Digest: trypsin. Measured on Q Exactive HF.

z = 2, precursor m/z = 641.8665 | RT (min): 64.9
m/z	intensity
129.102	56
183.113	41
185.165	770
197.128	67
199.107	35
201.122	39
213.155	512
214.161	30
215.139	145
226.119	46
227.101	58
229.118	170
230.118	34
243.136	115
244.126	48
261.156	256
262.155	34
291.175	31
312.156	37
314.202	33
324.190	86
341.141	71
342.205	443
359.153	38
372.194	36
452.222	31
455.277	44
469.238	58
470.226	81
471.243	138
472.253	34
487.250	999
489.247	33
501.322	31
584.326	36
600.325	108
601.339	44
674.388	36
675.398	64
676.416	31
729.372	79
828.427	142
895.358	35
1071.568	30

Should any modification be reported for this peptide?
The answer is no.

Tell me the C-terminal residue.
Lysine, i.e. K.

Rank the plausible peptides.
LVEIVEIPENK - 99%

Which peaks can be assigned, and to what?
[(261.156, "y2"), (487.250, "y4"), (600.325, "y5"), (729.372, "y6"), (342.205, "b3"), (129.102, "y1-H2O"), (244.126, "y2-NH3"), (372.194, "y3-H2O"), (469.238, "y4-H2O"), (470.226, "y4-NH3"), (324.190, "b3-H2O"), (185.165, "a2"), (314.202, "a3"), (199.107, "int(PE-CO)"), (201.122, "int(VE-CO)"), (227.101, "int(PE)"), (229.118, "int(VE)"), (471.243, "int(EIVE)")]

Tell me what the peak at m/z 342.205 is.
The peak at m/z 342.205 comes from b3, that is, the first 3 residues (LVE), charge 1+.